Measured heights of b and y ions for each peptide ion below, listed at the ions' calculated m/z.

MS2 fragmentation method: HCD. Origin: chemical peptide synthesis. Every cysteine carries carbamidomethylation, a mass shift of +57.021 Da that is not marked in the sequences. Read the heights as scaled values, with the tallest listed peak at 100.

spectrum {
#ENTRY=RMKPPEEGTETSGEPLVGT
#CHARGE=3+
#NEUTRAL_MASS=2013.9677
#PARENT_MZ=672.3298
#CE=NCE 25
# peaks
120.066 <3.5> "y1",
177.087 <5.4> "y2",
276.155 <4.0> "y3",
288.149 <1.0> "b2",
416.244 <3.2> "b3",
434.721 <0.7> "b7^2",
486.292 <9.3> "y5",
513.755 <0.7> "b9^2",
578.277 <3.3> "b10^2",
628.801 <3.4> "b11^2",
700.827 <7.4> "b13^2",
739.392 <1.0> "b6",
765.349 <100.0> "b14^2",
813.875 <11.3> "b15^2",
868.435 <1.2> "b7",
870.417 <64.8> "b16^2",
919.951 <14.0> "b17^2",
948.462 <3.2> "b18^2",
1155.546 <0.6> "b10",
1529.690 <1.7> "b14"
}

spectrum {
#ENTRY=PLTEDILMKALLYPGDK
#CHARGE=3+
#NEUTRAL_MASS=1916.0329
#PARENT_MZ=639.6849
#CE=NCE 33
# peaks
147.113 <15.3> "y1",
211.144 <44.7> "b2",
262.140 <6.2> "y2",
312.192 <7.7> "b3",
319.161 <6.1> "y3",
416.214 <100.0> "y4",
502.792 <6.8> "y9^2",
556.261 <20.7> "b5",
556.805 <5.8> "b10^2",
568.313 <4.6> "y10^2",
579.277 <31.0> "y5",
624.855 <4.1> "y11^2",
669.345 <17.5> "b6",
681.397 <10.7> "y12^2",
692.361 <19.6> "y6",
738.910 <6.1> "y13^2",
782.429 <13.0> "b7",
803.431 <12.9> "y14^2",
805.445 <23.3> "y7",
853.955 <43.9> "y15^2",
876.483 <33.9> "y8",
910.497 <21.9> "y16^2",
913.470 <6.4> "b8",
1004.578 <16.8> "y9",
1135.618 <17.9> "y10",
1248.702 <6.9> "y11"
}

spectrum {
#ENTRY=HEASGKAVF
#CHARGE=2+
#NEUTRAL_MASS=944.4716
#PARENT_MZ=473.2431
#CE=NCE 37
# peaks
166.086 <58.9> "y1",
265.155 <22.5> "y2",
267.109 <100.0> "b2",
305.651 <9.7> "b6^2",
338.146 <19.7> "b3",
341.169 <55.6> "b7^2",
390.704 <15.9> "b8^2",
425.178 <13.2> "b4",
482.199 <26.2> "b5",
610.294 <47.9> "b6",
679.377 <7.5> "y7",
681.331 <17.4> "b7"
}

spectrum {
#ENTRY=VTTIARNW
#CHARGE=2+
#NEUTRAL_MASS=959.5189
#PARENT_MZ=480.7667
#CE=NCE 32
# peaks
201.123 <18.9> "b2",
205.097 <2.1> "y1",
302.171 <0.9> "b3",
319.140 <3.0> "y2",
330.185 <2.9> "y5^2",
475.241 <7.0> "y3",
546.278 <61.3> "y4",
642.393 <1.0> "b6",
659.362 <39.5> "y5",
756.436 <2.3> "b7",
760.410 <100.0> "y6",
861.458 <36.5> "y7"
}

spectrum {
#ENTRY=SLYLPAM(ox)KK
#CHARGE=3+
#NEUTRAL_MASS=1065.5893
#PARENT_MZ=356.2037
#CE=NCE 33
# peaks
147.113 <23.7> "y1",
201.123 <21.6> "b2",
275.208 <16.5> "y2",
295.670 <50.5> "y5^2",
352.212 <2.9> "y6^2",
364.187 <4.0> "b3",
422.243 <18.7> "y3",
493.280 <27.7> "y4",
590.333 <100.0> "y5",
703.417 <6.0> "y6"
}

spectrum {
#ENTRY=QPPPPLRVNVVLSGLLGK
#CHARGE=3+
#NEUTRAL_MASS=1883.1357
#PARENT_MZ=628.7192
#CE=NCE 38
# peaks
147.113 <17.2> "y1",
204.134 <57.7> "y2",
226.119 <19.3> "b2",
317.218 <34.3> "y3",
323.171 <6.7> "b3",
420.224 <1.2> "b4",
430.302 <5.1> "y4",
487.324 <12.3> "y5",
549.825 <2.1> "b10^2",
574.356 <16.9> "y6",
684.440 <2.2> "y13^2",
687.440 <11.7> "y7",
732.967 <44.5> "y14^2",
781.493 <100.0> "y15^2",
786.508 <5.2> "y8",
830.019 <79.4> "y16^2",
878.546 <1.9> "y17^2",
999.620 <1.9> "y10",
1098.688 <2.2> "y11",
1464.926 <4.5> "y14",
1561.979 <2.0> "y15"
}

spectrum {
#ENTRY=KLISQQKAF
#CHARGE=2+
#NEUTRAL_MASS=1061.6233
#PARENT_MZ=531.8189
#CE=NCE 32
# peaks
166.086 <57.9> "y1",
237.123 <46.4> "y2",
242.186 <40.4> "b2",
311.171 <11.0> "y5^2",
355.270 <71.6> "b3",
365.218 <53.9> "y3",
411.229 <2.7> "y7^2",
413.761 <5.8> "b7^2",
442.302 <14.6> "b4",
449.279 <100.0> "b8^2",
493.277 <26.1> "y4",
570.361 <25.4> "b5",
621.336 <10.1> "y5",
698.420 <71.4> "b6",
708.367 <93.0> "y6",
821.452 <96.9> "y7",
826.515 <40.3> "b7",
897.552 <12.3> "b8",
934.536 <49.6> "y8"
}

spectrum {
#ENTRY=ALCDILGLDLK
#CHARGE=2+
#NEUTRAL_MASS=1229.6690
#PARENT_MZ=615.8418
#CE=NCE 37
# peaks
147.113 <73.6> "y1",
185.128 <65.2> "b2",
260.197 <93.3> "y2",
345.159 <17.4> "b3",
375.224 <40.8> "y3",
460.186 <30.4> "b4",
545.329 <100.0> "y5",
658.413 <95.9> "y6",
771.497 <40.8> "y7",
886.524 <53.7> "y8",
1046.555 <57.3> "y9"
}

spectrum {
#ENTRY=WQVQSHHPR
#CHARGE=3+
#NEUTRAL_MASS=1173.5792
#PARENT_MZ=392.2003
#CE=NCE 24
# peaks
175.119 <7.2> "y1",
205.119 <10.2> "y3^2",
272.172 <60.9> "y2",
273.648 <6.6> "y4^2",
315.145 <14.7> "b2",
317.164 <11.6> "y5^2",
409.231 <41.3> "y3",
414.214 <1.4> "b3",
430.728 <100.0> "y7^2",
452.215 <3.6> "b7^2",
494.757 <55.9> "y8^2",
546.290 <11.6> "y4",
629.304 <1.1> "b5",
633.322 <32.3> "y5",
761.380 <15.9> "y6",
766.363 <1.0> "b6"
}

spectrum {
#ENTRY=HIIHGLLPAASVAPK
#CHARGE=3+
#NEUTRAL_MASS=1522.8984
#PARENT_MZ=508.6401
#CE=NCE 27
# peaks
147.113 <4.1> "y1",
244.166 <10.3> "y2",
251.150 <9.5> "b2",
279.661 <33.3> "b5^2",
315.203 <5.1> "y3",
336.203 <78.7> "b6^2",
370.719 <88.9> "y8^2",
392.745 <42.3> "b7^2",
427.261 <7.8> "y9^2",
441.271 <2.2> "b8^2",
476.790 <3.9> "b9^2",
501.293 <8.9> "b4",
501.303 <8.9> "y5",
512.309 <2.4> "b10^2",
512.313 <2.4> "y11^2",
555.825 <2.3> "b11^2",
558.315 <16.2> "b5",
572.340 <13.8> "y6",
643.377 <16.6> "y7",
671.399 <39.2> "b6",
740.430 <100.0> "y8",
784.483 <26.4> "b7",
853.514 <8.3> "y9"
}

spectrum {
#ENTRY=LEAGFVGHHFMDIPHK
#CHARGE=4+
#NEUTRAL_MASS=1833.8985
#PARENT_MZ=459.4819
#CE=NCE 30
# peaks
147.113 <31.2> "y1",
191.116 <13.0> "y3^2",
243.134 <82.1> "b2",
247.658 <10.2> "y4^2",
284.172 <18.1> "y2",
314.171 <6.2> "b3",
371.193 <6.7> "b4",
381.224 <88.9> "y3",
387.859 <2.5> "y9^3",
406.866 <5.0> "y10^3",
439.889 <11.1> "y11^3",
444.226 <9.9> "y7^2",
447.873 <2.9> "b12^3",
474.738 <3.6> "b9^2",
488.912 <30.0> "y12^3",
494.309 <33.8> "y4",
507.919 <36.7> "y13^3",
512.755 <32.9> "y8^2",
518.261 <14.7> "b5",
531.598 <50.9> "y14^3",
548.272 <7.9> "b10^2",
574.612 <6.1> "y15^3",
581.285 <17.0> "y9^2",
609.336 <23.3> "y5",
609.795 <100.0> "y10^2",
617.329 <3.3> "b6",
659.330 <84.3> "y11^2",
671.306 <22.7> "b12^2",
732.864 <22.7> "y12^2",
740.376 <12.4> "y6",
761.375 <52.0> "y13^2",
796.893 <8.6> "y14^2",
887.444 <17.2> "y7",
1024.503 <10.7> "y8"
}

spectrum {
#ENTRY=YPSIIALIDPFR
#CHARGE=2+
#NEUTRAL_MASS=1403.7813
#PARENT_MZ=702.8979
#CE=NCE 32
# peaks
175.119 <13.5> "y1",
261.123 <14.8> "b2",
348.155 <18.9> "b3",
419.240 <100.0> "y3",
461.239 <10.9> "b4",
534.267 <10.0> "y4",
574.324 <4.7> "b5",
647.351 <16.2> "y5",
760.435 <26.3> "y6",
831.472 <52.7> "y7",
944.556 <58.9> "y8",
1057.641 <11.4> "y9",
1144.672 <36.0> "y10"
}

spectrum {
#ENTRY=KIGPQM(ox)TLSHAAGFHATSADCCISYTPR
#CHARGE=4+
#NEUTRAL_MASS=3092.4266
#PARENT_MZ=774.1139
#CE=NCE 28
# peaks
175.119 <7.2> "y1",
242.186 <5.0> "b2",
272.172 <17.8> "y2",
373.219 <13.0> "y3",
531.605 <9.6> "b15^3",
536.283 <19.7> "y4",
555.284 <12.0> "b16^3",
555.292 <12.0> "b10^2",
588.966 <9.6> "b17^3",
590.811 <9.9> "b11^2",
623.315 <100.0> "y5",
626.329 <5.9> "b12^2",
662.293 <3.0> "y18^3",
679.999 <17.3> "b20^3",
728.374 <10.2> "b14^2",
733.342 <10.6> "b21^3",
736.399 <32.6> "y6",
772.402 <3.2> "b7",
796.904 <6.7> "b15^2",
819.854 <5.9> "y14^2",
882.946 <3.8> "b17^2",
896.429 <23.1> "y7",
926.462 <3.8> "b18^2",
951.423 <6.2> "y26^3",
957.417 <4.8> "y17^2",
961.981 <3.5> "b19^2",
992.936 <6.6> "y18^2",
1019.494 <9.3> "b20^2",
1056.460 <13.1> "y8",
1099.510 <6.7> "b21^2",
1104.981 <4.3> "y20^2",
1171.487 <9.6> "y9",
1179.525 <7.0> "b22^2",
1242.524 <9.1> "y10",
1430.604 <7.0> "y12"
}

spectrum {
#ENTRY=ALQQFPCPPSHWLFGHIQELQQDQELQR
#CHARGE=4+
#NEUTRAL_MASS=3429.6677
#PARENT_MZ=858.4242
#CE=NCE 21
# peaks
175.119 <3.4> "y1",
185.128 <14.9> "b2",
303.178 <1.6> "y2",
313.187 <21.0> "b3",
416.262 <2.0> "y3",
441.246 <12.8> "b4",
458.728 <1.4> "y7^2",
545.304 <1.5> "y4",
579.299 <1.1> "y9^2",
588.314 <29.2> "b5",
707.850 <1.1> "y11^2",
764.392 <0.9> "y12^2",
796.397 <2.6> "b20^3",
830.416 <3.2> "y20^3",
839.083 <1.3> "b21^3",
845.397 <1.2> "b7",
861.432 <1.3> "y14^2",
862.766 <13.3> "y21^3",
881.769 <0.8> "b22^3",
916.110 <5.3> "y22^3",
916.448 <9.9> "y7",
942.450 <1.2> "b8",
948.461 <100.0> "y23^3",
952.457 <1.6> "b16^2",
991.508 <3.0> "y16^2",
997.484 <38.8> "y24^3",
1040.170 <24.8> "y25^3",
1044.507 <3.9> "y8",
1082.856 <6.0> "y26^3",
1084.548 <1.3> "y17^2",
1157.591 <1.7> "y9",
1194.091 <1.1> "b20^2",
1286.634 <1.3> "y10",
1293.646 <5.2> "y21^2",
1422.188 <2.4> "y23^2"
}